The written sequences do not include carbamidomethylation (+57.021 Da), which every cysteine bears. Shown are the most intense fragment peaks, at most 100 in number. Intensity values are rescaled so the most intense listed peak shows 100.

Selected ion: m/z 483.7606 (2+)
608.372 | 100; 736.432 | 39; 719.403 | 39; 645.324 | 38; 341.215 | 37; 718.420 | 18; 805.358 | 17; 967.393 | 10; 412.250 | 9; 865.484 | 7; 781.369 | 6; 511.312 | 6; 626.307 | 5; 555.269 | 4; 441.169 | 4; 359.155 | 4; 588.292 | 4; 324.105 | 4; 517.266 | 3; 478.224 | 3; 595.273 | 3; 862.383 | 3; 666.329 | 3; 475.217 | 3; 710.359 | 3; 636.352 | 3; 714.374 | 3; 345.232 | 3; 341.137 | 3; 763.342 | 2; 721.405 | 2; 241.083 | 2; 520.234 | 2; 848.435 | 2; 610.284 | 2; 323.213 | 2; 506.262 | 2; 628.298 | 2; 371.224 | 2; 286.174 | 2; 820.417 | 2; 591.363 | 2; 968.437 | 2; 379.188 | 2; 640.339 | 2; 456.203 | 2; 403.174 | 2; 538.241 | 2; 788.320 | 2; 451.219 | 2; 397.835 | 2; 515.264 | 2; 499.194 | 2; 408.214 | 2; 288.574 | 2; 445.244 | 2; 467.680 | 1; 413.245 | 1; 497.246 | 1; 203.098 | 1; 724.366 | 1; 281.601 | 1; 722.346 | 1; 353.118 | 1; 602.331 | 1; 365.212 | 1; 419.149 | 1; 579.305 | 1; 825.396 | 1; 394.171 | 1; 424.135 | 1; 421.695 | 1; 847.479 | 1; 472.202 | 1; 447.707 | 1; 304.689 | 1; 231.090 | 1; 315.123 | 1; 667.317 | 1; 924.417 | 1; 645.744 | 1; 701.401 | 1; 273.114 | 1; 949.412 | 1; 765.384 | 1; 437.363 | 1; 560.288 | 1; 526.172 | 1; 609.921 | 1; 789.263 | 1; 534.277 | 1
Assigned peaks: 341.215 is y3 +PPK; 412.250 is y4 +A; 511.312 is y5 +V; 608.372 is y6 +P; 304.689 is y6++; 736.432 is y7 +Q; 865.484 is y8 +E; 359.155 is b3 +TEQ; 456.203 is b4 +P; 555.269 is b5 +V; 626.307 is b6 +A; 820.417 is b8 +PP; 719.403 is y7-NH3; 848.435 is y8-NH3; 341.137 is b3-H2O; 538.241 is b5-NH3; 203.098 is a2; 365.212 is int PVAP
Best candidate: TEQPVAPPK
Conf.: 0.99
Mods: none
Elemental formula: C43H71N11O14
Theoretical neutral mass: 965.5182 Da
Mass error: -11.9 ppm
Bonds covered: 7 of 8
Source protein: HTH La-type RNA-binding domain-containing protein (PDIGIT_LOCUS914, A0A9W4U2B0)
Position in protein: 86-94
Organism: Periconia digitata
Precursor neutral mass: 965.507 Da
Residues whose order the peaks leave open: none

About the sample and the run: The sample was obtained from Periconia digitata. For digestion, trypsin was used. Spectra from timsTOF Pro.